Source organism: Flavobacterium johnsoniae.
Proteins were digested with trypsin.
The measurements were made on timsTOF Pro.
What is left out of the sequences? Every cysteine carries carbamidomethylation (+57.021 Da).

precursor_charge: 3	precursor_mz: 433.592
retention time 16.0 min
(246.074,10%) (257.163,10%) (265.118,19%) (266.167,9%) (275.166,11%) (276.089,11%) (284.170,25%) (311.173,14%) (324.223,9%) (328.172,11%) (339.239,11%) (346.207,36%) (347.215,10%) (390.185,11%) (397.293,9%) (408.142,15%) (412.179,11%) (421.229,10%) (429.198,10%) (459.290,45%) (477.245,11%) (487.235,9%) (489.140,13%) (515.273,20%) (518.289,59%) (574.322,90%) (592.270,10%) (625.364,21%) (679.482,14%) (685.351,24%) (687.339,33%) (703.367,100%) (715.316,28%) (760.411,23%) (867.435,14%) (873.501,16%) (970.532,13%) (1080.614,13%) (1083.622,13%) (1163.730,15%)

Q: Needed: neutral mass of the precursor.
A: Subtract 1.00728 from the m/z and multiply the result by 3: 1297.754 Da.

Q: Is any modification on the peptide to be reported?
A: No.

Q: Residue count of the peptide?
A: Its length is 11 residues.

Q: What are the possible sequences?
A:
1. SLKPLLEPHHK	99%

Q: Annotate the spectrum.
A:
518.289 → y4+
284.170 → y2+
760.411 → y6+
873.501 → y7+
1080.614 → y9-H2O+
970.532 → y8+
421.229 → y3+

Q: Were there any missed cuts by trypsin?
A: Zero.

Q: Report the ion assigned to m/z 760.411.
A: At m/z 760.411: y6+, corresponding to the last 6 residues (LEPHHK), charge 1+.

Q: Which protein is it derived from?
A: Shikimate dehydrogenase (SAMN05444388_105337, A0A1M5PDT7), residues 114 to 124.